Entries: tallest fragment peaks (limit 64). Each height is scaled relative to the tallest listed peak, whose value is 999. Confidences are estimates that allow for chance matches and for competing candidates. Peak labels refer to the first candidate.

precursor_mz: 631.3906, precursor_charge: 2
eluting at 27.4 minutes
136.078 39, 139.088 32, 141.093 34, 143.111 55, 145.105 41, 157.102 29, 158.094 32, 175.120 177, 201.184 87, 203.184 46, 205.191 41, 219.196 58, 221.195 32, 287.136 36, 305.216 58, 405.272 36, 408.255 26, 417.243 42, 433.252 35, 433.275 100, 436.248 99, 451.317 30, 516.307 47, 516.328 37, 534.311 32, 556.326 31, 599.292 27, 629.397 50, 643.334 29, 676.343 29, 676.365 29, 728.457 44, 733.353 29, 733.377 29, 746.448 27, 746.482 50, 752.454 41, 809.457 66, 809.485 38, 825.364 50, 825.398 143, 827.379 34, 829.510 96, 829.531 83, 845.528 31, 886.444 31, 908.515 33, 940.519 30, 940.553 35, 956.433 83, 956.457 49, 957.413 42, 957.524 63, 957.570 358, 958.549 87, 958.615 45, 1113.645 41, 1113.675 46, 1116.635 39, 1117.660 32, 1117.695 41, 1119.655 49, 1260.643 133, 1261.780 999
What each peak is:
* 175.120 = y(1) +R
* 417.243 = y(3) +LE
* 516.307 = y(4) +V
* 629.397 = y(5) +L
* 728.457 = y(6) +V
* 829.510 = y(7) +T
* 433.275 = b(1) +(itraq8)-Q
* 534.311 = b(2) +T
* 746.482 = b(4) +VL
* 845.528 = b(5) +V
* 958.615 = b(6) +L
* 158.094 = y(1)-17
* 287.136 = y(2)-17
* 405.272 = a(1)
Best candidate: (itraq8)-QTVLVLER
Confidence: 99%
Monoisotopic mass: 1260.7708 Da
Matched intensity: 18%
Backbone bonds with an ion: 7 of 7
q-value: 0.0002
Source protein: Triokinase/FMN cyclase (TKFC, A0ABI8AB51)
Observed mass: 1260.767 Da
Order taken from the database: none

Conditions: The sample was sourced from Felis catus. The proteins underwent trypsin digestion. Tandem mass spectra were obtained on TripleTOF 5600.